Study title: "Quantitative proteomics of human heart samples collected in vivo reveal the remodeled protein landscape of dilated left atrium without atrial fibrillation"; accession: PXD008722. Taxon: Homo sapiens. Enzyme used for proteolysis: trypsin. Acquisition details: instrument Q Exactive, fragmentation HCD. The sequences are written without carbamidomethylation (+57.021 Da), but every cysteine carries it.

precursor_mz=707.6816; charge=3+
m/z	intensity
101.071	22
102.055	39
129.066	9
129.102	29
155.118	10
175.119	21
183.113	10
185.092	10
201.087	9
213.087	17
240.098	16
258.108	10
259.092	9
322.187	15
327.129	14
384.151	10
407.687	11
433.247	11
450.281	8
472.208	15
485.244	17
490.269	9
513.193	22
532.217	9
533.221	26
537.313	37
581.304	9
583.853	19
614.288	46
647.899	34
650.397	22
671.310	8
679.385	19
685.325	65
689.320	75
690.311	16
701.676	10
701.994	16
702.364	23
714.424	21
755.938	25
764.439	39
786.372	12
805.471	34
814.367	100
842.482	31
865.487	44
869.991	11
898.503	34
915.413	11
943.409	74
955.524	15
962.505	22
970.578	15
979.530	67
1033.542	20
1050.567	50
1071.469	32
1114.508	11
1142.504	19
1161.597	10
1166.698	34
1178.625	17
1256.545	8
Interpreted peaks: 101.071 imm Q, 102.055 imm E, 175.119 y1, 201.087 internal AE, 240.098 internal EQ-H2O, 258.108 internal EQ, 259.092 internal EE, 322.187 y2, 407.687 b7 2+, 433.247 y7 2+, 450.281 y3, 472.208 b8 2+, 485.244 b4, 490.269 y8 2+, 537.313 y4, 581.304 y10-NH3 2+, 614.288 b5, 650.397 y5, 685.325 b6, 701.676 p-H2O 3+, 764.439 y6, 786.372 a7, 814.367 b7, 865.487 y7, 915.413 a8, 943.409 b8, 962.505 y8-NH3, 979.530 y8, 1033.542 y9-NH3, 1050.567 y9, 1071.469 b9, 1114.508 a10, 1142.504 b10, 1161.597 y10-NH3, 1178.625 y10, 1256.545 b11
Call: RQAEEAEEQANTNLSKFR
Posterior probability: 99%
Share of listed intensity explained: 61%
Cleavages seen: 14 of 17
Precursor neutral mass: 2120.023 Da